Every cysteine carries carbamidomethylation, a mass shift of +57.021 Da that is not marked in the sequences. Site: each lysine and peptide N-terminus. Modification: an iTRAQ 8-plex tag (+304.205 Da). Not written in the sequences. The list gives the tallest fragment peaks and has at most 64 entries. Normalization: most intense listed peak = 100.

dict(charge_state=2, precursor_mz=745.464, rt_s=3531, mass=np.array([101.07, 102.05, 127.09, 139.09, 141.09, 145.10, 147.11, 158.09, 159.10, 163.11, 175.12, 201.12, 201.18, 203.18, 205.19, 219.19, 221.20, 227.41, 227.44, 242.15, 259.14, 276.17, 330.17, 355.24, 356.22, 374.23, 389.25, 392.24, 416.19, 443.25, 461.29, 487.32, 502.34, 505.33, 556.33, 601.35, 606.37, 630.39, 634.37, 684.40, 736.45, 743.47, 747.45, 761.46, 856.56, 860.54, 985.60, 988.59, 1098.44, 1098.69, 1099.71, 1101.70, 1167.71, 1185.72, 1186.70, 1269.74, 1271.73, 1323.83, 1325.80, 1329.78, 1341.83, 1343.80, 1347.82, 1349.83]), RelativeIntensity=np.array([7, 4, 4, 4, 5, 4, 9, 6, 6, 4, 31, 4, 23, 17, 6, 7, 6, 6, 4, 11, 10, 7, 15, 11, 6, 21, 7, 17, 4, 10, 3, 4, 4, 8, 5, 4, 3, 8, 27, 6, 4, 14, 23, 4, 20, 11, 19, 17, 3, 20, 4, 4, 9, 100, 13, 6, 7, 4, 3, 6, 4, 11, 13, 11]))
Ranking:
#1 SLEILQILTR [very strong, 99%]
Theoretical neutral mass: 1488.9182 Da; Matched intensity: 42%; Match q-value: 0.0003; Precursor neutral mass: 1488.913 Da; Stretches of unproven order: none
Ion assignments: 175.12 is y1, 634.37 is b3, 747.45 is b4, 856.56 is y7, 1098.69 is y9, 985.60 is y8, 392.24 is b1, 988.59 is b6, 743.47 is y6, 355.24 is ILQ internal, 860.54 is b5, 259.14 is y2-NH3, 630.39 is y5, 505.33 is b2, 101.07 is imm(Q), 276.17 is y2, 389.25 is y3, 158.09 is y1-NH3, 487.32 is b2-H2O, 502.34 is y4, 736.45 is p-H2O^2, 102.05 is imm(E), 1101.70 is b7, 606.37 is a3

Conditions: Organism of origin: Capra hircus. The sample: strain: Anhui white goat; material: ovary; itraq mix: prepubertal and pubertal ovaries. Digestion enzyme: trypsin. The instrument used was Q Exactive HF.